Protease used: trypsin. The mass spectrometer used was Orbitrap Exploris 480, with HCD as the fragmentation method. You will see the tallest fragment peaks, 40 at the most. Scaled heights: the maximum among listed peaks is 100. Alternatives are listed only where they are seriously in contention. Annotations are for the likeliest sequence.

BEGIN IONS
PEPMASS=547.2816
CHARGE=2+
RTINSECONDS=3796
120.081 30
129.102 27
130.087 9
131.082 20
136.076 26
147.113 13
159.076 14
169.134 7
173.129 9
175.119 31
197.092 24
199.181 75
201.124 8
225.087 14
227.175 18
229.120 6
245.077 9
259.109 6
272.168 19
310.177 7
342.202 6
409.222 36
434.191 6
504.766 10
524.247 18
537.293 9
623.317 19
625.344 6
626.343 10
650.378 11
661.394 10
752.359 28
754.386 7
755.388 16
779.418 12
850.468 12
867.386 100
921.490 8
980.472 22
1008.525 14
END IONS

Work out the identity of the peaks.
175.12 -> y(1) +R | 409.22 -> y(3) +YA | 524.25 -> y(4) +D | 623.32 -> y(5) +V | 752.36 -> y(6) +E | 867.39 -> y(7) +D | 980.47 -> y(8) +L | 227.18 -> b(2) +LL | 342.20 -> b(3) +D | 199.18 -> a(2) | 201.12 -> LD-CO internal | 229.12 -> LD internal | 245.08 -> DE internal | 136.08 -> imm(Y)

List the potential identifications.
LLDEVDYAR, probability 99%